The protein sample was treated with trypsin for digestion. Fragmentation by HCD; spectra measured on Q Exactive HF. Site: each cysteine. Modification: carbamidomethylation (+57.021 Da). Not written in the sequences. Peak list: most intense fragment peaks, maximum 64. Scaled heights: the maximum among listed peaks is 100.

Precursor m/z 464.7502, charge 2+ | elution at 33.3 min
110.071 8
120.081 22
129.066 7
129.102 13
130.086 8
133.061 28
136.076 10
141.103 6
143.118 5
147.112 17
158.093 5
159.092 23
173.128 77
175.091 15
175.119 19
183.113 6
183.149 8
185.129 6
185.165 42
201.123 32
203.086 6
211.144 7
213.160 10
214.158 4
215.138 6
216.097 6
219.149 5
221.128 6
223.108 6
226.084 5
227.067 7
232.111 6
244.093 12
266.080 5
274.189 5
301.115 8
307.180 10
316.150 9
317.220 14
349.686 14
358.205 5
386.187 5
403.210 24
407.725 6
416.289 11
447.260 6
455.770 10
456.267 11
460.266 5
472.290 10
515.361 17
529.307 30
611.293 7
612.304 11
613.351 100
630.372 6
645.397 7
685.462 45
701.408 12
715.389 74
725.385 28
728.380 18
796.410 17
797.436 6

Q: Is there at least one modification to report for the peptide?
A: None to report.

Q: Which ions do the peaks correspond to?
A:
* 175.119 = y1
* 403.210 = y3
* 613.351 = y5
* 307.180 = y5(2+)
* 728.380 = y6
* 201.123 = b2
* 316.150 = b3
* 158.093 = y1-17
* 386.187 = y3-17
* 183.113 = b2-18
* 173.128 = a2

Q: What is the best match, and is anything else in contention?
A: SLDPLPMR (prob. 90%)

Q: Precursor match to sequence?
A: The calculated m/z equals 464.7497; accordingly, the error equals +1.1 ppm.